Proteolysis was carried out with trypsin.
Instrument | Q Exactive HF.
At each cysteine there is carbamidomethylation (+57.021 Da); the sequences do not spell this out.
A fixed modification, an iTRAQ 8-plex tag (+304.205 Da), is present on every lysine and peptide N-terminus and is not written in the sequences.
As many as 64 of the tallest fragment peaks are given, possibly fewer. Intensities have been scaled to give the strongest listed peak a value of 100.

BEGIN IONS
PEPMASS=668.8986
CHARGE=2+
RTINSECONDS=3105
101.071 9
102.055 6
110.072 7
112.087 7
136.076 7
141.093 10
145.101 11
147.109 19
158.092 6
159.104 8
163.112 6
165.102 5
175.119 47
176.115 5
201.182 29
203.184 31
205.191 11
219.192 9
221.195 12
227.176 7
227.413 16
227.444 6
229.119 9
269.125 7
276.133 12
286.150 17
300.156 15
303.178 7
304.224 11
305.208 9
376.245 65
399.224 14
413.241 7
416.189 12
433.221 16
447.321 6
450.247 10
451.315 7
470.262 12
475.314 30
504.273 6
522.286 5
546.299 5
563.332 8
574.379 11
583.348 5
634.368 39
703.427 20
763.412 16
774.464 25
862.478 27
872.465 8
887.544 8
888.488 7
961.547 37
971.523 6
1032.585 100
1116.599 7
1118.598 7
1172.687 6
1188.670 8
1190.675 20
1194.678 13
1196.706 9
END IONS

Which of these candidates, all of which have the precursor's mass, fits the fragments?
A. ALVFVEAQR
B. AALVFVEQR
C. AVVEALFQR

AVVEALFQR, labeled C.

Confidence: 99%
Ions assigned:
m/z 175.119: y1
m/z 303.178: y2
m/z 450.247: y3
m/z 563.332: y4
m/z 634.368: y5
m/z 763.412: y6
m/z 862.478: y7
m/z 961.547: y8
m/z 376.245: b1
m/z 475.314: b2
m/z 574.379: b3
m/z 703.427: b4
m/z 774.464: b5
m/z 887.544: b6
m/z 158.092: y1-NH3
m/z 286.150: y2-NH3
m/z 433.221: y3-NH3
m/z 546.299: y4-NH3
m/z 447.321: a2
m/z 229.119: int VE
m/z 276.133: int FQ
m/z 300.156: int VEA
m/z 399.224: int VVEA
m/z 413.241: int VEAL
m/z 101.071: Imm-Q
m/z 102.055: Imm-E
m/z 112.087: Imm-R-NH3